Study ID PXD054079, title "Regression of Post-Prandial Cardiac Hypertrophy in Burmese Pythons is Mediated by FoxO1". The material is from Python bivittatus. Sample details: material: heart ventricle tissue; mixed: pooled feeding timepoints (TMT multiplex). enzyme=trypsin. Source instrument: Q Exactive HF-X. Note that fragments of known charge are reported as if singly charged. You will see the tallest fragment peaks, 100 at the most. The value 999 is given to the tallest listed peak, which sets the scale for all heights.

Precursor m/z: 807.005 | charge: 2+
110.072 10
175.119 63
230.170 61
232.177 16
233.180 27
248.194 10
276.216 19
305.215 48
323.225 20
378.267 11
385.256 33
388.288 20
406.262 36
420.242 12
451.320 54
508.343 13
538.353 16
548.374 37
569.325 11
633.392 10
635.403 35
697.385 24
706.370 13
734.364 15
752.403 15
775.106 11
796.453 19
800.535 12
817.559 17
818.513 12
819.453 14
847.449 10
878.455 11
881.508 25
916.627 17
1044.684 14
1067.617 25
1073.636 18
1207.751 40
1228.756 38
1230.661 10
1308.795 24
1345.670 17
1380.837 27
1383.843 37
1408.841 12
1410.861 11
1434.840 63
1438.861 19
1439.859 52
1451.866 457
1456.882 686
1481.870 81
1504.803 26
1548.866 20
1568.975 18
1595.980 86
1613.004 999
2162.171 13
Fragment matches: 175.119 (y1), 305.215 (intact tag), 378.267 (a1), 385.256 (y3), 406.262 (b1), 569.325 (b2), 697.385 (b3), 796.453 (b4), 800.535 (y4-NH3), 817.559 (y4), 916.627 (y5), 1044.684 (y6), 1207.751 (y7), 1228.756 (b5), 1613.004 (p)
Proposed sequence: [+304.2071]-TYQVK[+304.2071]PIR (90%)
Modified residues: a TMTpro tag on the N-terminus and a TMTpro tag on K5
Formula: C62[13C]14H127N15[15N]4O18
Source protein: Methionine aminopeptidase 2 (METAP2, A0A9F2PMA7)
Taxon: Python bivittatus
Order not shown by the fragments: P6-I7